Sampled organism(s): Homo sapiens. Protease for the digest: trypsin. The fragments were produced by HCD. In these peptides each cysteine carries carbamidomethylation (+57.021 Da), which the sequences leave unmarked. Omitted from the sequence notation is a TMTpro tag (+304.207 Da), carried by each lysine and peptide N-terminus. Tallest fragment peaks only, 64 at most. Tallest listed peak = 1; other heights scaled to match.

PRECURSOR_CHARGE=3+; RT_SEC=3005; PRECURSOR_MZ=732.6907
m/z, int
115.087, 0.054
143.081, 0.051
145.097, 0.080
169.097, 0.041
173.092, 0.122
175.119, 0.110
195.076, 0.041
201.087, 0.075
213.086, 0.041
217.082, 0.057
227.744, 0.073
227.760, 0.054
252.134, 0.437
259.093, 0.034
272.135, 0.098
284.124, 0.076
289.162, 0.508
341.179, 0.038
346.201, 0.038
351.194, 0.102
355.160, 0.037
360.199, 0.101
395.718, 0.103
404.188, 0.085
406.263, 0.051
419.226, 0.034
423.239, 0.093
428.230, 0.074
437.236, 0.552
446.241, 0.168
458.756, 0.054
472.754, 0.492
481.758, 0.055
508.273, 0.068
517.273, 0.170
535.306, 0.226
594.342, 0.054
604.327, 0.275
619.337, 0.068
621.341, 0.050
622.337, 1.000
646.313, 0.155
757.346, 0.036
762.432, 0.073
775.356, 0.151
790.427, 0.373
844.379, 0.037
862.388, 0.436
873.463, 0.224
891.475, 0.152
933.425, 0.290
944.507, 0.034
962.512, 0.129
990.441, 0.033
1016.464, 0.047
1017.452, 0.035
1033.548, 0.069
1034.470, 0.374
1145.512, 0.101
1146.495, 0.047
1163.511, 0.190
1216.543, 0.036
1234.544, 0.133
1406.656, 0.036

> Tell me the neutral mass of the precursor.
It comes to 2195.050 Da, via (m/z − 1.00728) × 3.

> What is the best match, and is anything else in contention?
1. TESPATAAETASEELDNR, near certain

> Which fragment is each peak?
115.09 (AA-CO internal); 143.08 (AA internal); 145.10 (AT-CO internal); 169.10 (PA internal); 173.09 (AT internal); 175.12 (y1); 201.09 (AE internal); 217.08 (ES internal); 259.09 (EE internal); 272.14 (y2-NH3); 289.16 (y2); 341.18 (PATA internal); 404.19 (y3); 406.26 (b1); 517.27 (y4); 535.31 (b2); 594.34 (a3); 604.33 (b3-H2O); 622.34 (b3); 646.31 (y5); 757.35 (y6-H2O); 762.43 (a5); 775.36 (y6); 790.43 (b5); 844.38 (y7-H2O); 862.39 (y7); 873.46 (b6-H2O); 891.48 (b6); 933.43 (y8); 944.51 (b7-H2O); 962.51 (b7); 1016.46 (y9-H2O); 1017.45 (y9-NH3); 1033.55 (b8); 1034.47 (y9); 1145.51 (y10-H2O); 1146.50 (y10-NH3); 1163.51 (y10); 1216.54 (y11-H2O); 1234.54 (y11)

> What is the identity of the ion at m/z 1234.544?
m/z 1234.544 = y11; the last 11 residues (AETASEELDNR), charge 1+.